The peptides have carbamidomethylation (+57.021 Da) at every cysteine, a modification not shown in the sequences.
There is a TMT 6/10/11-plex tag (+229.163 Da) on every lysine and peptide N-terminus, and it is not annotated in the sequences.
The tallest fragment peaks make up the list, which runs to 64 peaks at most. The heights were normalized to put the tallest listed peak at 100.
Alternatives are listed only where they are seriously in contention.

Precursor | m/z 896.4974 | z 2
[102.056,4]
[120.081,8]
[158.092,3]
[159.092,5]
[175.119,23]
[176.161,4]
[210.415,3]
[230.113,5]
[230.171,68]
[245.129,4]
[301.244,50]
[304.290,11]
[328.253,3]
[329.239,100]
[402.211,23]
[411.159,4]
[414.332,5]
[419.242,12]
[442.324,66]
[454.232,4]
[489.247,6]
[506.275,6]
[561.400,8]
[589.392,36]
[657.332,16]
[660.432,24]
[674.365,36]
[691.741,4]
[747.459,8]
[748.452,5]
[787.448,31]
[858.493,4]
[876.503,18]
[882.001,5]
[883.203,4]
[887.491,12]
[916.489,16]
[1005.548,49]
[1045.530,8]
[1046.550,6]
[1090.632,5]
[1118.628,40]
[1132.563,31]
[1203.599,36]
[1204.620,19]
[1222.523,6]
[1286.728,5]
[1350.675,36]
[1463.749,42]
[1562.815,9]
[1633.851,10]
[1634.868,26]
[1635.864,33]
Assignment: VLFASEEIPASPFR [almost certain, 99%]
Modifications: only the fixed ones
Precursor mass error: +1.8 ppm
Share of listed intensity explained: 84%
Bond coverage: 11 of 13
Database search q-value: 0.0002
Protein's organism: Rattus norvegicus
Measured neutral mass: 1790.980 Da
Identified fragments:
[102.056,4] = immonium E
[120.081,8] = immonium F
[158.092,3] = y1-NH3+
[159.092,5] = ?
[175.119,23] = y1+
[176.161,4] = ?
[210.415,3] = ?
[230.113,5] = ?
[230.171,68] = tag ion
[245.129,4] = int. PF
[301.244,50] = a1+
[304.290,11] = ?
[328.253,3] = ?
[329.239,100] = b1+
[402.211,23] = y3-NH3+
[411.159,4] = ?
[414.332,5] = a2+
[419.242,12] = y3+
[442.324,66] = b2+
[454.232,4] = ?
[489.247,6] = y4-NH3+
[506.275,6] = y4+
[561.400,8] = a3+
[589.392,36] = b3+
[657.332,16] = y6-NH3+
[660.432,24] = b4+
[674.365,36] = y6+
[691.741,4] = ?
[747.459,8] = b5+
[748.452,5] = ?
[787.448,31] = y7+
[858.493,4] = b6-H2O+
[876.503,18] = b6+
[882.001,5] = ?
[883.203,4] = ?
[887.491,12] = prec-H2O++
[916.489,16] = y8+
[1005.548,49] = b7+
[1045.530,8] = y9+
[1046.550,6] = ?
[1090.632,5] = a8+
[1118.628,40] = b8+
[1132.563,31] = y10+
[1203.599,36] = y11+
[1204.620,19] = ?
[1222.523,6] = ?
[1286.728,5] = b10+
[1350.675,36] = y12+
[1463.749,42] = y13+
[1562.815,9] = ?
[1633.851,10] = ?
[1634.868,26] = ?
[1635.864,33] = ?

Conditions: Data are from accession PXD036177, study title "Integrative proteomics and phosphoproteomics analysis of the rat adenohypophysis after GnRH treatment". The origin of the sample is Rattus norvegicus. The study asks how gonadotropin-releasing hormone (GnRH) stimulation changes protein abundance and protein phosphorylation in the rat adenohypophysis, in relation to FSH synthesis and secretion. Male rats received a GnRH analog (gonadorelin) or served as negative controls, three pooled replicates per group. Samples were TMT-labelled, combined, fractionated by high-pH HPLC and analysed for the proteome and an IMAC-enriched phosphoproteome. The sample: material: adenohypophysis; multiplexed conditions: negative control and GnRH (gonadorelin) treated. Digestion protease: trypsin. Instrument used: Q Exactive HF. Fragmentation used: HCD.